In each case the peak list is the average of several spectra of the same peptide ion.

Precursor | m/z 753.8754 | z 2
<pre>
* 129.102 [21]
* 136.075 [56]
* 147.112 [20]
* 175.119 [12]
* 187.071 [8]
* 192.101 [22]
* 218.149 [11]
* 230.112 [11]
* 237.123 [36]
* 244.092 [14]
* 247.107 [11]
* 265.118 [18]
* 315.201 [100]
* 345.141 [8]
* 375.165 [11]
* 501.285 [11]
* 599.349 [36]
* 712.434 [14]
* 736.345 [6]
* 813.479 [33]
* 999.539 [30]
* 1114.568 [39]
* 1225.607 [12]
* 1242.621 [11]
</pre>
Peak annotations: 129.10 y1-18; 136.08 imm Y; 147.11 y1; 187.07 int(GE); 218.15 y2; 230.11 int(TQ); 237.12 a2; 244.09 int(QD); 247.11 b2-18; 265.12 b2; 315.20 y3; 345.14 int(TQD); 375.17 b3-18; 599.35 y6; 712.43 y7; 813.48 y8; 999.54 y10; 1114.57 y11; 1225.61 y12-17; 1242.62 y12
Candidate: YTQDGETLVGQPAK
Confidence: secure, 99%
Modified residues: none
Monoisotopic mass: 1505.7362 Da
Source protein: Chaperone protein DnaK (dnaK, P0A6Y8)
Organism: Escherichia coli

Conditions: Source organism: Escherichia coli. Peptide fragmentation: HCD.